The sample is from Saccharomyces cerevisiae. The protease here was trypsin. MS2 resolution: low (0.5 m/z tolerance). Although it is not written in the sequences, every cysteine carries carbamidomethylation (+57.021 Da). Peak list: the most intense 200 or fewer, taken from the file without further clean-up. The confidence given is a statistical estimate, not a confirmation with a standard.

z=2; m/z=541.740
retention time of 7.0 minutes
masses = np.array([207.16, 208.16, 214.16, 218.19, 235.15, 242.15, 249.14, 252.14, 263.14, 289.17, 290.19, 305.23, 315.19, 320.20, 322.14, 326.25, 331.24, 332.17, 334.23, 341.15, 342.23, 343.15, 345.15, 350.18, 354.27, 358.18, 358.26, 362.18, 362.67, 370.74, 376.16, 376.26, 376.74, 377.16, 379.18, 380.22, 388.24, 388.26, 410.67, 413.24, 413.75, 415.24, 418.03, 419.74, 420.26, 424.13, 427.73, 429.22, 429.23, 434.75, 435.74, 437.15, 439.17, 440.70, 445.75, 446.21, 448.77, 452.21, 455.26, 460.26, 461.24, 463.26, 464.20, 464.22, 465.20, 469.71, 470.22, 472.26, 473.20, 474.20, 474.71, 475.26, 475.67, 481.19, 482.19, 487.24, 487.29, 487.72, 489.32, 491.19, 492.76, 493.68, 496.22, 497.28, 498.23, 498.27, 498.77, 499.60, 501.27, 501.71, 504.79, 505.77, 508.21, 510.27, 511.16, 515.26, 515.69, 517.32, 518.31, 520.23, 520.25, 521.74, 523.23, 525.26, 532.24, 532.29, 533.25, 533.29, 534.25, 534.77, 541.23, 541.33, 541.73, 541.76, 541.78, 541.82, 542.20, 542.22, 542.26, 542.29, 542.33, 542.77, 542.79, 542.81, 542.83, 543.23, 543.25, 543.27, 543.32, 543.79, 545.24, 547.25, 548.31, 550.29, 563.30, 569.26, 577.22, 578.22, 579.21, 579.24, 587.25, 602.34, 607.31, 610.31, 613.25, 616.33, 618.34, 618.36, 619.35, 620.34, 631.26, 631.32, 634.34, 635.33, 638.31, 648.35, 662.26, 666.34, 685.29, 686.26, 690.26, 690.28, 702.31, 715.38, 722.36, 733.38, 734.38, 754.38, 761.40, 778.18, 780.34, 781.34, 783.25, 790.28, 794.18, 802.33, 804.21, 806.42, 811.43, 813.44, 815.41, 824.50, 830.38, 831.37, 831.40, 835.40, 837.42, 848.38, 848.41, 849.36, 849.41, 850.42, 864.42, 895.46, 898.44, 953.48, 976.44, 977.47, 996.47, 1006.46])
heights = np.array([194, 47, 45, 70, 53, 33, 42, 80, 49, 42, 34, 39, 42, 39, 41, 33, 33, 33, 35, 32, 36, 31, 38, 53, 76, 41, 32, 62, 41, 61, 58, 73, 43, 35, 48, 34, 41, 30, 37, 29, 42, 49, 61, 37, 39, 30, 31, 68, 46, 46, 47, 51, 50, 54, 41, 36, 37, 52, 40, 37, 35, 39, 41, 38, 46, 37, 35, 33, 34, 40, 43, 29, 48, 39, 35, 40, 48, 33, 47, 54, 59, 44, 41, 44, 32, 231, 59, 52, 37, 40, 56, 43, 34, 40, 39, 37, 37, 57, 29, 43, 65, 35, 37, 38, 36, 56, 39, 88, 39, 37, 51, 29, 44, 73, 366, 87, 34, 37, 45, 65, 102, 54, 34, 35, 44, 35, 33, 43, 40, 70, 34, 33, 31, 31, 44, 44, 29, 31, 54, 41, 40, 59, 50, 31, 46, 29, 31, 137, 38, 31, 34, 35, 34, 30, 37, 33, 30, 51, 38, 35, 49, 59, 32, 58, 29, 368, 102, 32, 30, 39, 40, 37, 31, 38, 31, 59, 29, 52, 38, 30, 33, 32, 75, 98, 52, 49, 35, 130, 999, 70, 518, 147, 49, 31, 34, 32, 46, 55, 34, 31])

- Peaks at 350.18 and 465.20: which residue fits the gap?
  Observed difference: 115.02. Matching residue: aspartate (D). Residue mass: 115.03.

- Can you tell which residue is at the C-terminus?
  Lysine, K.

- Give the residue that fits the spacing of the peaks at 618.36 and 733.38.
  For a gap of 115.02, the match is aspartate (D), with residue mass 115.03.

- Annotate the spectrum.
  218.19 -> y2+ +AK; 305.23 -> y3+ +S; 376.26 -> y4+ +A; 618.36 -> y6+ +NQ; 733.38 -> y7+ +D; 848.41 -> y8+ +D; 498.27 -> y9++ +F; 235.15 -> b2+ +SF; 350.18 -> b3+ +D; 465.20 -> b4+ +D; 579.21 -> b5+ +N; 831.37 -> y8-NH3+; 332.17 -> b3-H2O+; 207.16 -> a2+; 619.35 -> y6+ 13C; 734.38 -> y7+ 13C; 849.36 -> y8+ 13C

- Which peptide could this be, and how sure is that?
  SFDDNQASAK, probability 99%

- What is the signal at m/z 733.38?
  The identity of the m/z 733.38 peak is y7+: the last 7 residues (DNQASAK), charge 1+.

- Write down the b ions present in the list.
  b2, b3, b4 and b5.

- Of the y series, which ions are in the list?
  y2, y3, y4, y6, y7, y8 and y9.